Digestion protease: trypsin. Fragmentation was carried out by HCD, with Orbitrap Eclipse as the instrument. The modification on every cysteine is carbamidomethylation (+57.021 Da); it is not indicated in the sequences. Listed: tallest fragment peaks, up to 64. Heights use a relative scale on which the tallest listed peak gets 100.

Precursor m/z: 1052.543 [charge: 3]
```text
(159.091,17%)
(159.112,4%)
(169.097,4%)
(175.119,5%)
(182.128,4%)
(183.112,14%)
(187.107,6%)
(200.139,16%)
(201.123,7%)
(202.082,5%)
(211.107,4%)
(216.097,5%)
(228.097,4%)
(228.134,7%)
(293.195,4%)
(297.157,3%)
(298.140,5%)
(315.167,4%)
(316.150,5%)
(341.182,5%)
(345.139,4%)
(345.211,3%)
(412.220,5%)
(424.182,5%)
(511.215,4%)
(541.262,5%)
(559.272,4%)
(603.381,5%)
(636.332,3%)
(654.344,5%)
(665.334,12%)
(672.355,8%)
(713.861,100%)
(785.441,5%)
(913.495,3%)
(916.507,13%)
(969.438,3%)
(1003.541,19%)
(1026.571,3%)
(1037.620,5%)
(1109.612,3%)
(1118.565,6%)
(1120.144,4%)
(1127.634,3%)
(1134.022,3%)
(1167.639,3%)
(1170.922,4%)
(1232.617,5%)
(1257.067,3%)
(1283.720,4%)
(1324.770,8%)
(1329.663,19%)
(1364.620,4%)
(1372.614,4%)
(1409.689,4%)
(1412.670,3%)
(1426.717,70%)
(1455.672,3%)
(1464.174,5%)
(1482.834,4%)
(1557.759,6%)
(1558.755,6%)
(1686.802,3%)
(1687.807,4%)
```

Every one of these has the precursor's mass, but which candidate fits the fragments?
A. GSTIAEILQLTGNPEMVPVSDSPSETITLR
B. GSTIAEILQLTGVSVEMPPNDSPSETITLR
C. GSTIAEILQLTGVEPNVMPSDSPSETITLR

Pick B, GSTIAEILQLTGVSVEMPPNDSPSETITLR.

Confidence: high
Annotation: 175.119 = y1; 603.381 = y5; 916.507 = y8; 1003.541 = y9; 1118.565 = y10; 1232.617 = y11; 1329.663 = y12; 665.334 = y12^2; 1426.717 = y13; 713.861 = y13^2; 1557.759 = y14; 1686.802 = y15; 559.272 = b6; 672.355 = b7; 785.441 = b8; 913.495 = b9; 1127.634 = b11; 1283.720 = b13; 1409.689 = y13-NH3; 228.097 = b3-H2O; 341.182 = b4-H2O; 412.220 = b5-H2O; 541.262 = b6-H2O; 654.344 = b7-H2O; 1109.612 = b11-H2O; 159.112 = internal VS-CO; 169.097 = internal VS-H2O; 187.107 = internal VS; 298.140 = internal SVE-H2O; 316.150 = internal SVE; 424.182 = internal PPND; 511.215 = internal PPNDS; 1558.755 = y14 isotope; 1687.807 = y15 isotope